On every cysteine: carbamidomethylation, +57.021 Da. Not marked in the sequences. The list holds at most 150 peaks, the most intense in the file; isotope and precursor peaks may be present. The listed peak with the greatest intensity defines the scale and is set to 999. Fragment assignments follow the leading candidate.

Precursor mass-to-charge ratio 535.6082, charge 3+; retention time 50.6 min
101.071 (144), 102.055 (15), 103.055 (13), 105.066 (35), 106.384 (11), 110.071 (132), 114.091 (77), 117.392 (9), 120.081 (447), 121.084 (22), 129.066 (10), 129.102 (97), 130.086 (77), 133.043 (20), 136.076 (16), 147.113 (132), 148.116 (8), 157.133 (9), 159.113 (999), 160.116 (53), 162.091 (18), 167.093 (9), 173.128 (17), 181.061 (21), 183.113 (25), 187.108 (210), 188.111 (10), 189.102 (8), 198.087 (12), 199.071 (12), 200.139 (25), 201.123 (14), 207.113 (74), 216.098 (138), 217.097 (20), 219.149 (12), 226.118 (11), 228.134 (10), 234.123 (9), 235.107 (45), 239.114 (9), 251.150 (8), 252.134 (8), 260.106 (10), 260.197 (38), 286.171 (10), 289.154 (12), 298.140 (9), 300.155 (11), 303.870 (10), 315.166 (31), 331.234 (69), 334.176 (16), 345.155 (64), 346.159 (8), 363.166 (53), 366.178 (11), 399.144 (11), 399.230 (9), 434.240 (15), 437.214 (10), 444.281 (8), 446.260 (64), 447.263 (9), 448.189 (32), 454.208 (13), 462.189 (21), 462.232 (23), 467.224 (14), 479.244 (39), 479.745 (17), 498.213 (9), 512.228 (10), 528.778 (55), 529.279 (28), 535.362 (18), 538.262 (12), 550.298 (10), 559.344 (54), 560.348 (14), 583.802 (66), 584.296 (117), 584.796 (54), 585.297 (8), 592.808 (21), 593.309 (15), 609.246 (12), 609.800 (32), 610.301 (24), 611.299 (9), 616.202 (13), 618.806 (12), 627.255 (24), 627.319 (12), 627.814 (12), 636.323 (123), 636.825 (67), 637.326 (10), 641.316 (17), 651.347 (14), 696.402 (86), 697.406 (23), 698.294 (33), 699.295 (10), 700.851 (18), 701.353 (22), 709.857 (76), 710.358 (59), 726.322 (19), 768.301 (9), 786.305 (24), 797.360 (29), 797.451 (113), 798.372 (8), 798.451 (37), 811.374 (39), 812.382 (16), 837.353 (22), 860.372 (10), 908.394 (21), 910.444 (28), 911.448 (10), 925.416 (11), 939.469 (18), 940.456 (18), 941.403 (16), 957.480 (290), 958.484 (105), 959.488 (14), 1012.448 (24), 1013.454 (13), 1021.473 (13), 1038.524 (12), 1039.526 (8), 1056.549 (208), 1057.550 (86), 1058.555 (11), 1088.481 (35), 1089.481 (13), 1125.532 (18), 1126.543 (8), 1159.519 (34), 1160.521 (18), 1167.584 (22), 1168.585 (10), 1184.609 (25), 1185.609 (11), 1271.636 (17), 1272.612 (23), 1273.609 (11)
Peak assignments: 147.113 -> y(1) +K | 260.197 -> y(2) +L | 331.234 -> y(3) +A | 446.260 -> y(4) +D | 559.344 -> y(5) +L | 696.402 -> y(6) +H | 797.451 -> y(7) +T | 399.230 -> y(7)++ | 957.480 -> y(8) +C | 479.244 -> y(8)++ | 1056.549 -> y(9) +V | 528.778 -> y(9)++ | 1184.609 -> y(10) +Q | 592.808 -> y(10)++ | 1271.636 -> y(11) +S | 636.323 -> y(11)++ | 709.857 -> y(12)++ +F | 187.108 -> b(2) +SV | 334.176 -> b(3) +F | 129.102 -> y(1)-H2O | 130.086 -> y(1)-NH3 | 939.469 -> y(8)-H2O | 940.456 -> y(8)-NH3 | 1167.584 -> y(10)-NH3 | 583.802 -> y(10)-H2O++ | 584.296 -> y(10)-NH3++ | 627.319 -> y(11)-H2O++ | 700.851 -> y(12)-H2O++ | 159.113 -> a(2) | 198.087 -> int SQ-H2O | 200.139 -> int QV-CO | 207.113 -> int FS-CO | 216.098 -> int SQ | 217.097 -> int FS-H2O | 228.134 -> int QV | 235.107 -> int FS | 239.114 -> int TH | 251.150 -> int HL | 260.106 -> int VC | 300.155 -> int LDA | 315.166 -> int SQV | 345.155 -> int FSQ-H2O | 363.166 -> int FSQ | 366.178 -> int HLD | 399.144 -> int CTH | 437.214 -> int HLDA | 462.232 -> int VFSQ | 467.224 -> int THLD | 498.213 -> int VCTH | 512.228 -> int CTHL | 101.071 -> Imm-Q | 110.071 -> Imm-H | 120.081 -> Imm-F | 133.043 -> Imm-C(cam) | 121.084 -> Imm-F isotope | 148.116 -> y(1) isotope | 160.116 -> a(2) isotope | 188.111 -> b(2) isotope | 346.159 -> int FSQ-H2O isotope | 447.263 -> y(4) isotope | 479.745 -> y(8)++ isotope | 529.279 -> y(9)++ isotope | 560.348 -> y(5) isotope | 584.796 -> y(10)-NH3++ isotope | 585.297 -> y(10)-NH3++ 2nd isotope | 593.309 -> y(10)++ isotope | 636.825 -> y(11)++ isotope | 637.326 -> y(11)++ 2nd isotope | 697.406 -> y(6) isotope | 701.353 -> y(12)-H2O++ isotope | 710.358 -> y(12)++ isotope | 798.451 -> y(7) isotope | 958.484 -> y(8) isotope | 959.488 -> y(8) 2nd isotope | 1057.550 -> y(9) isotope | 1058.555 -> y(9) 2nd isotope | 1168.585 -> y(10)-NH3 isotope | 1185.609 -> y(10) isotope
Proposed peptide: SVFSQVCTHLDALK (0.99)
Mods: only the fixed ones
Molecular formula: C70H113N19O22S
Calculated monoisotopic mass: 1603.8028 Da
Share of listed intensity explained: 81%
Bond coverage: 12 of 13
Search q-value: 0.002
Protein match: Adenylate kinase isoenzyme 1 (AK1, P00568)
Protein's organism: Homo sapiens
Measured neutral mass: 1603.803 Da
Cleavage: one end was not made by the enzyme
Order taken from the database: S1-V2

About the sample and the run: Species: Homo sapiens. Sample conditions: material: right atrium biopsy; clinical group: mitral valve regurgitation; fraction: 3. Digestion of the proteins employed trypsin. The measurements used Q Exactive as the mass spectrometer and HCD for fragmentation.